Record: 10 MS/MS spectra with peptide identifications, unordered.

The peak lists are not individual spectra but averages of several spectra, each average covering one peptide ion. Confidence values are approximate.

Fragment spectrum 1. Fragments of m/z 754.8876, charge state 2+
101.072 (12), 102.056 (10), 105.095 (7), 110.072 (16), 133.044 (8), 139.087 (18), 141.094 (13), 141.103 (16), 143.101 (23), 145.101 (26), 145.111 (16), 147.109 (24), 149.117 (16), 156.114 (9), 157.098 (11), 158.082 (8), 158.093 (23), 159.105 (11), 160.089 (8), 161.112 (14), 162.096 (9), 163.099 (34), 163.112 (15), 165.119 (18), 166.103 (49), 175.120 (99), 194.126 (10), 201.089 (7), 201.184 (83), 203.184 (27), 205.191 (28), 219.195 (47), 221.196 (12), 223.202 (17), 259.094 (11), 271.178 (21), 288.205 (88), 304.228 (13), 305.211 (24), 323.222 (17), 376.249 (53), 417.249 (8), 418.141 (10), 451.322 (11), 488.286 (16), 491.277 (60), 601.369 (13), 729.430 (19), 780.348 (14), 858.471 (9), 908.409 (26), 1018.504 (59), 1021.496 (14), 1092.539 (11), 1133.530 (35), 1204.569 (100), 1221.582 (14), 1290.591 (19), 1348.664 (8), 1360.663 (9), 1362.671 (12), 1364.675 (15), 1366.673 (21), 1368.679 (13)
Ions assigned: 175.120 y1 | 288.205 y2 | 417.249 y3 | 488.286 y4 | 601.369 y5 | 729.430 y6 | 858.471 y7 | 1018.504 y8 | 1133.530 y9 | 376.249 b1 | 491.277 b2 | 780.348 b4 | 908.409 b5 | 1021.496 b6 | 1092.539 b7 | 1221.582 b8 | 158.093 y1-NH3 | 271.178 y2-NH3 | 201.089 int AE | 418.141 int C[Carbamidomethyl]EQ | 101.072 imm(Q) | 102.056 imm(E) | 133.044 imm(C(cam)) | 305.211 tag ion
Plausible peptides:
1) [iTRAQ8plex]-ADC[Carbamidomethyl]EQLAELR [firm, 99%]
Intensity explained: 44%

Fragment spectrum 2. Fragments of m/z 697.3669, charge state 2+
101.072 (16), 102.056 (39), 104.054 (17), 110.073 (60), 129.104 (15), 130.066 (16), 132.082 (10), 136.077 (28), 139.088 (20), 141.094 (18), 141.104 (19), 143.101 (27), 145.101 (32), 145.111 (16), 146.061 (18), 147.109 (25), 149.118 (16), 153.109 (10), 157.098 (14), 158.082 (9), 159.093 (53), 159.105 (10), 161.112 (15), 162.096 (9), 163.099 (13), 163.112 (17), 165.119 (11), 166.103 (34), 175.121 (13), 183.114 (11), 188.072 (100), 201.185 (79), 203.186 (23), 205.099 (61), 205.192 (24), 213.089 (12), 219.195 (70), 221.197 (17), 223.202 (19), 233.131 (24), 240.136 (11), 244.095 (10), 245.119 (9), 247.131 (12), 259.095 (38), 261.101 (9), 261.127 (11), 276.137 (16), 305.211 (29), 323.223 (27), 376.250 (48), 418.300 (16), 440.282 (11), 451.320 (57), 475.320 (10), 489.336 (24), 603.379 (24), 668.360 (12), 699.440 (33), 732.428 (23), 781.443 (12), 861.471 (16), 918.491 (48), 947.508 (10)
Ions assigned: 205.099 y1 | 276.137 y2 | 376.250 b1 | 489.336 b2 | 603.379 b3 | 732.428 b4 | 861.471 b5 | 918.491 b6 | 102.056 imm(E) | 159.093 imm(W) | 305.211 tag ion
Plausible peptides:
1) [iTRAQ8plex]-ALNEEGISAW [firm, 99%]
Intensity explained: 24%

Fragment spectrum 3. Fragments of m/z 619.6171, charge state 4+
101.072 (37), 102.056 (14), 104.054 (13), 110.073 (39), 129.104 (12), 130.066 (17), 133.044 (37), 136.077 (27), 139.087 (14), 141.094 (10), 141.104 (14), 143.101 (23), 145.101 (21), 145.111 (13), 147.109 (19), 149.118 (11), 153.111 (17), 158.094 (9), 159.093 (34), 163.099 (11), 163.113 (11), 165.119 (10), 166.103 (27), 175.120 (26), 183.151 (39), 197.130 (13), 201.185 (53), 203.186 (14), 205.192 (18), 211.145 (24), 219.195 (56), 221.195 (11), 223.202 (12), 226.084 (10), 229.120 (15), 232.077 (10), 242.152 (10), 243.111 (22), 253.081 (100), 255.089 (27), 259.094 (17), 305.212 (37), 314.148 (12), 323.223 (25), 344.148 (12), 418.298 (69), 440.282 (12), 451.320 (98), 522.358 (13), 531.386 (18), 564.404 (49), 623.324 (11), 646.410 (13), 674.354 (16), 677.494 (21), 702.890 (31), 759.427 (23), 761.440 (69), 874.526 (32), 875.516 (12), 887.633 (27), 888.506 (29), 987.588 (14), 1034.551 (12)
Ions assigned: 451.320 y1 | 564.404 y2 | 677.494 y3 | 887.633 y5 | 418.298 b1 | 531.386 b2 | 646.410 b3 | 761.440 b4 | 874.526 b5 | 1034.551 b6 | 314.148 int ANQ | 344.148 int LDD | 101.072 imm(Q) | 133.044 imm(C(cam)) | 305.212 tag ion | 875.516 b5 M+1
Plausible peptides:
1) [iTRAQ8plex]-ILDDLC[Carbamidomethyl]ANQLQPLLLK[iTRAQ8plex] [firm, 99%]
Intensity explained: 35%

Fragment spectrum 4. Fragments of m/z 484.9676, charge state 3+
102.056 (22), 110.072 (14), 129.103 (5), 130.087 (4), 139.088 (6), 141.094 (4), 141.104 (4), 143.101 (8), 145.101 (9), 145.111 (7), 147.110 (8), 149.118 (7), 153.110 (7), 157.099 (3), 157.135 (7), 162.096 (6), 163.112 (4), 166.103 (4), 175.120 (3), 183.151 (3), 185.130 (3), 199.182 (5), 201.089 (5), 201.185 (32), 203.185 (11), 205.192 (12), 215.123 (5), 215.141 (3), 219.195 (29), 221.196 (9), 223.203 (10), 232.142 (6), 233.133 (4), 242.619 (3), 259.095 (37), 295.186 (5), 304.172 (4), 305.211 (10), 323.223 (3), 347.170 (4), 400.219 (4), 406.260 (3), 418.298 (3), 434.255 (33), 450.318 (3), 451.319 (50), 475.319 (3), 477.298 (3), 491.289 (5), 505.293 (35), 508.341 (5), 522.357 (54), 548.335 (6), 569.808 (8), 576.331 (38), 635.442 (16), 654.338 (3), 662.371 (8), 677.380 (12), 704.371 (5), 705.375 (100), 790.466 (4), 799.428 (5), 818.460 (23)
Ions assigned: 451.319 y1 | 522.357 y2 | 635.442 y3 | 434.255 b1 | 505.293 b2 | 576.331 b3 | 705.375 b4 | 818.460 b5 | 406.260 a1 | 477.298 a2 | 548.335 a3 | 677.380 a4 | 790.466 a5 | 157.135 int LA-CO | 185.130 int LA | 201.089 int AE | 102.056 imm(E) | 305.211 tag ion
Plausible peptides:
1) [iTRAQ8plex]-EAAEILAK[iTRAQ8plex] [firm, 99%]
Intensity explained: 55%

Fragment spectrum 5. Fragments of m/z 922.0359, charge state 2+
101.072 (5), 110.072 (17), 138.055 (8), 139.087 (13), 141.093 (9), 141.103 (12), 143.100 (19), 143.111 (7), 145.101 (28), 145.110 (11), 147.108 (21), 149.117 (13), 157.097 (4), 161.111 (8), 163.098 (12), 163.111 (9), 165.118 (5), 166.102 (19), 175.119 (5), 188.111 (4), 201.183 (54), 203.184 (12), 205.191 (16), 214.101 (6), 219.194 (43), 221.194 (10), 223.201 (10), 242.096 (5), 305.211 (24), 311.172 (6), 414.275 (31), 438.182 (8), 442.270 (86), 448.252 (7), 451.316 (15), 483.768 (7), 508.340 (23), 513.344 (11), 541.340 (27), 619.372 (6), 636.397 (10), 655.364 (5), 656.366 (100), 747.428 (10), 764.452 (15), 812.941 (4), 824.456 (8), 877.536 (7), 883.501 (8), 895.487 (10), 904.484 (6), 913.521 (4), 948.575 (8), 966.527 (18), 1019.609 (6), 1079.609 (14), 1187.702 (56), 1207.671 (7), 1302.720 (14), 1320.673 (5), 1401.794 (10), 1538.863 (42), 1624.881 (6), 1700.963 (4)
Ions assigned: 451.316 y1 | 508.340 y2 | 636.397 y3 | 764.452 y4 | 877.536 y5 | 948.575 y6 | 1019.609 y7 | 1187.702 y9 | 1302.720 y10 | 1401.794 y11 | 442.270 b1 | 541.340 b2 | 656.366 b3 | 824.456 b5 | 895.487 b6 | 448.252 b6 2+ | 966.527 b7 | 483.768 b7 2+ | 1079.609 b8 | 1207.671 b9 | 619.372 y3-NH3 | 747.428 y4-NH3 | 414.275 a1 | 513.344 a2 | 913.521 precursor-NH3 2+ | 311.172 int PAAA | 101.072 imm(Q) | 110.072 imm(H) | 305.211 tag ion
Plausible peptides:
1) [iTRAQ8plex]-HVDPAAAIQQGK[iTRAQ8plex] [firm, 99%]
Intensity explained: 55%

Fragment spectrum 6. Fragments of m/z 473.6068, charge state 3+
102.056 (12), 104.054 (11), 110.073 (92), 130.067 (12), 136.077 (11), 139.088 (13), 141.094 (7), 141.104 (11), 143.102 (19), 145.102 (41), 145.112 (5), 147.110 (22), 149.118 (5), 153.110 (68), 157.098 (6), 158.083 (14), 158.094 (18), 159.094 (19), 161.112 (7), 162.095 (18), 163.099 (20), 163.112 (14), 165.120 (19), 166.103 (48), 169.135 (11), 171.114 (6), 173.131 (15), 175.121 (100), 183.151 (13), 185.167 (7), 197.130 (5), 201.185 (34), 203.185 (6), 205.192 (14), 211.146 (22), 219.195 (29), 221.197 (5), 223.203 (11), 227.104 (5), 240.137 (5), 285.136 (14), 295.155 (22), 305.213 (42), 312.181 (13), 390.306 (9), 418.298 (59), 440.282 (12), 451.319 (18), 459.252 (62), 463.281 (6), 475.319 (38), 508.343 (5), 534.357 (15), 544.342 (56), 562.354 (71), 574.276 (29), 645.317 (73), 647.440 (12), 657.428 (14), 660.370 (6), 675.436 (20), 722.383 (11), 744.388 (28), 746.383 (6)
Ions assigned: 175.121 y1 | 312.181 y2 | 459.252 y3 | 574.276 y4 | 645.317 y5 | 744.388 y6 | 418.298 b1 | 475.319 b2 | 562.354 b3 | 675.436 b4 | 158.094 y1-NH3 | 295.155 y2-NH3 | 544.342 b3-H2O | 657.428 b4-H2O | 390.306 a1 | 534.357 a3 | 647.440 a4 | 171.114 int VA | 285.136 int FH | 110.073 imm(H) | 305.213 tag ion
Plausible peptides:
1) [iTRAQ8plex]-IGSLVADFHR [firm, 99%]
Intensity explained: 55%

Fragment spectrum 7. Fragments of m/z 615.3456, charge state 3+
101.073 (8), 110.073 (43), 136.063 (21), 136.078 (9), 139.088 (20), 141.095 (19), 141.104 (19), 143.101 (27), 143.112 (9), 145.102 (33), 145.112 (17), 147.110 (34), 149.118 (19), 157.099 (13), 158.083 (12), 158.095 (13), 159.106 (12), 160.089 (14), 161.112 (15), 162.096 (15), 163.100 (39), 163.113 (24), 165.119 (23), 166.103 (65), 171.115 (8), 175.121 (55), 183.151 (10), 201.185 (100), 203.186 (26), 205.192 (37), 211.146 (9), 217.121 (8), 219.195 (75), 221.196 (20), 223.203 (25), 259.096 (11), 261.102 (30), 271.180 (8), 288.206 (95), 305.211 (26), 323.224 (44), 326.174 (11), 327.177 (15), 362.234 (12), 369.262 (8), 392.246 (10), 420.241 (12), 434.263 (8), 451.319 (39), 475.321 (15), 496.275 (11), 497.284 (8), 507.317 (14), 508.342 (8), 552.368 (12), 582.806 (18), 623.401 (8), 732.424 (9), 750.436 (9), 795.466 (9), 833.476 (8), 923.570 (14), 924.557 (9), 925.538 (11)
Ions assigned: 451.319 y1 | 552.368 y2 | 623.401 y3 | 795.466 y5 | 497.284 y7 2+ | 362.234 b1 | 475.321 b2 | 750.436 b5 | 582.806 y9-NH3 2+ | 732.424 b5-H2O | 833.476 b6-H2O | 305.211 tag ion
Plausible peptides:
1) [iTRAQ8plex]-GLTSSTPTGDATK[iTRAQ8plex] [good, 90%]
Intensity explained: 12%

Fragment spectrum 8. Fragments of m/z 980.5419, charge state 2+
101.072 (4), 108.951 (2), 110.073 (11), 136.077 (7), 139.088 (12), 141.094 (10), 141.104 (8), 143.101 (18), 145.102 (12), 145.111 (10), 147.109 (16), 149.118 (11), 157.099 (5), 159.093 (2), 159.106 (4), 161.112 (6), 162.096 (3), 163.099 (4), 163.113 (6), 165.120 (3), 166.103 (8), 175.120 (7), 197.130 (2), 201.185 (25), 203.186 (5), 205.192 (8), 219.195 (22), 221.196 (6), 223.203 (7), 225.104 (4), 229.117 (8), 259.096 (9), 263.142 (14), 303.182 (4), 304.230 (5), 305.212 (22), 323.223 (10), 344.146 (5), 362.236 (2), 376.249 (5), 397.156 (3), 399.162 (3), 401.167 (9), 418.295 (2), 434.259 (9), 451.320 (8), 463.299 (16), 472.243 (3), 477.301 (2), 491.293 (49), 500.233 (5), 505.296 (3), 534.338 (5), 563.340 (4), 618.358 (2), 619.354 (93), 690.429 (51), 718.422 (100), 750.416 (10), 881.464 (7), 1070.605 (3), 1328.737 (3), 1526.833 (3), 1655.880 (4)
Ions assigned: 175.120 y1 | 303.182 y2 | 1070.605 y10 | 1526.833 y15 | 434.259 b1 | 505.296 b2 | 477.301 a2 | 101.072 imm(Q) | 305.212 tag ion
Plausible peptides:
1) [iTRAQ8plex]-EAQSAVAAAQALLEQR [good, 90%]
Intensity explained: 8%

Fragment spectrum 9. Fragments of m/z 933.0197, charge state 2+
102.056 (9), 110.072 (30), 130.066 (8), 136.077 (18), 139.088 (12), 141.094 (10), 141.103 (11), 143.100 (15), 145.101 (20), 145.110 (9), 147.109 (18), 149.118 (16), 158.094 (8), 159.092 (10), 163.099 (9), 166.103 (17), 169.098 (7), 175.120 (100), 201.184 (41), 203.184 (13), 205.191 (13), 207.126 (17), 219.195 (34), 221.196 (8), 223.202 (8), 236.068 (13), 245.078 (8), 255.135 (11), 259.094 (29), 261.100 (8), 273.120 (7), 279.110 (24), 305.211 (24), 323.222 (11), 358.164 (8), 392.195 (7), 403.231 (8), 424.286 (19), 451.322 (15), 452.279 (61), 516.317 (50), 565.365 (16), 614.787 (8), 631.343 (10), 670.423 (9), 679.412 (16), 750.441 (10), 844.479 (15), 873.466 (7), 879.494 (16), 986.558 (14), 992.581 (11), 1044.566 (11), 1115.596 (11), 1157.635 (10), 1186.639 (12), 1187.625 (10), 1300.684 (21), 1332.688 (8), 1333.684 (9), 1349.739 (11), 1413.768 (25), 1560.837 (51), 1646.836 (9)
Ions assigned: 175.120 y1 | 403.231 y3 | 516.317 y4 | 631.343 y5 | 873.466 y7 | 986.558 y8 | 1115.596 y9 | 1186.639 y10 | 1300.684 y11 | 1413.768 y12 | 452.279 b1 | 565.365 b2 | 679.412 b3 | 750.441 b4 | 879.494 b5 | 992.581 b6 | 1349.739 b9 | 158.094 y1-NH3 | 273.120 y2-NH3 | 1332.688 b9-NH3 | 424.286 a1 | 245.078 int ED | 358.164 int IED | 102.056 imm(E) | 305.211 tag ion | 1187.625 y10 M+1 | 1333.684 b9-NH3 M+1
Plausible peptides:
1) [iTRAQ8plex]-FLNAEIIEDILDR [firm, 99%]
Intensity explained: 47%

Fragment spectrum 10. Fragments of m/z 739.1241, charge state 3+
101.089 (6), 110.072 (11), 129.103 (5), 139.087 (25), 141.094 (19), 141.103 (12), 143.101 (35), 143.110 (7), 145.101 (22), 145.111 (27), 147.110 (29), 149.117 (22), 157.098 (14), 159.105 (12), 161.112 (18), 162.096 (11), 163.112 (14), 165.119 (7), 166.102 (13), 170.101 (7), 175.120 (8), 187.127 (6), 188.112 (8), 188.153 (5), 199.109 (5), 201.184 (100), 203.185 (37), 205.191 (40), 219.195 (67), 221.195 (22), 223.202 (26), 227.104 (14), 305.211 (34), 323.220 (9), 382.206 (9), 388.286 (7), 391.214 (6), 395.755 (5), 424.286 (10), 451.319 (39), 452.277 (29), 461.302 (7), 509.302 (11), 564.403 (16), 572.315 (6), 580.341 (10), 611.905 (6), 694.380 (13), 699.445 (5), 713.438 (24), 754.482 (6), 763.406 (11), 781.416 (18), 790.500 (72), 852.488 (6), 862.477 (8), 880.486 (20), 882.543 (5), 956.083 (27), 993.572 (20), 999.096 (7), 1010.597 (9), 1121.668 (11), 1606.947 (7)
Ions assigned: 451.319 y1 | 564.403 y2 | 790.500 y4 | 395.755 y4 2+ | 611.905 y5 2+ | 882.543 y11 2+ | 452.277 b1 | 509.302 b2 | 580.341 b3 | 694.380 b4 | 781.416 b5 | 880.486 b6 | 993.572 b7 | 713.438 b8 2+ | 763.406 b5-H2O | 862.477 b6-H2O | 424.286 a1 | 852.488 a6 | 305.211 tag ion
Plausible peptides:
1) [iTRAQ8plex]-FGANSVLK[iTRAQ8plex]PEIK[iTRAQ8plex] [firm, 99%]
Intensity explained: 32%

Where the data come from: Taxon: Escherichia coli. MS/MS fragmentation: HCD.